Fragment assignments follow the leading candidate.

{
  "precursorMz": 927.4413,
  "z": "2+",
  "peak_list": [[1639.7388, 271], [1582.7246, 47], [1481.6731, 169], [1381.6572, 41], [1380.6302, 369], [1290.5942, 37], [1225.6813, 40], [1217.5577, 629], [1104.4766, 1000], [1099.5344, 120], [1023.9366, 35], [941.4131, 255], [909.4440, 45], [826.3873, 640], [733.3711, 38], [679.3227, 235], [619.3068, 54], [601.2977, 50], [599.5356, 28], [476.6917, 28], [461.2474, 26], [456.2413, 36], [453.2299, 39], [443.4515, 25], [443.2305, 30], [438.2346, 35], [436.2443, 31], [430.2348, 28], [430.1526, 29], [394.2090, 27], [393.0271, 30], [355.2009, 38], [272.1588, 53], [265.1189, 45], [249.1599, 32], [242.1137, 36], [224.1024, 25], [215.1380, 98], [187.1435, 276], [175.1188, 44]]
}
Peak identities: y1 +R = 175.1188 | y3 +MF = 453.2299 | y5 +PE = 679.3227 | y6 +F = 826.3873 | y7 +D = 941.4131 | y8 +Y = 1104.4766 | y9 +I = 1217.5577 | y10 +Y = 1380.6302 | y11 +T = 1481.6731 | y12 +T = 1582.7246 | y13 +G = 1639.7388 | b2 +TL = 215.1380 | b3 +G = 272.1588 | b4-18 = 355.2009 | b5-18 = 456.2413 | b6-18 = 619.3068 | a2 = 187.1435 | int(TY) = 265.1189
Call: TLGTTYIYDFPEMFR
Probability correct: 99%
Also possible: n/a
Mods: none | Molecular formula: C87H124N18O25S | Monoisotopic mass: 1852.8706 Da | Mass error: -1.4 ppm | Matched intensity: 84% | Species: Homo sapiens | Measured neutral mass: 1852.868 Da | Specificity: one end was not made by the enzyme | Residues the ladder does not order: T1-L2, P11-E12, M13-F14

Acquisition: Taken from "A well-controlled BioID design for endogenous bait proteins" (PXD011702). Organism(s): Homo sapiens. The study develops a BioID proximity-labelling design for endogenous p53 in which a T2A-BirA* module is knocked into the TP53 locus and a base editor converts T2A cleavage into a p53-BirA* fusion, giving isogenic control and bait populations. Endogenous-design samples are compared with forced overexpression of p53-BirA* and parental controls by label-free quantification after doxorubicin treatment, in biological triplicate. Sample details: strain: HCT116; material: cells; treatment: doxorubicin and biotin; dose: doxorubicin 1 µM; biotin 50 µM; time: 24 h; medium: McCoy's 5A with dialyzed FBS; extract: streptavidin enrichment of biotinylated proteins. Digestion was done with trypsin. Spectra from Q Exactive. Where isotope peaks gave a fragment's charge, it was converted to its singly charged m/z.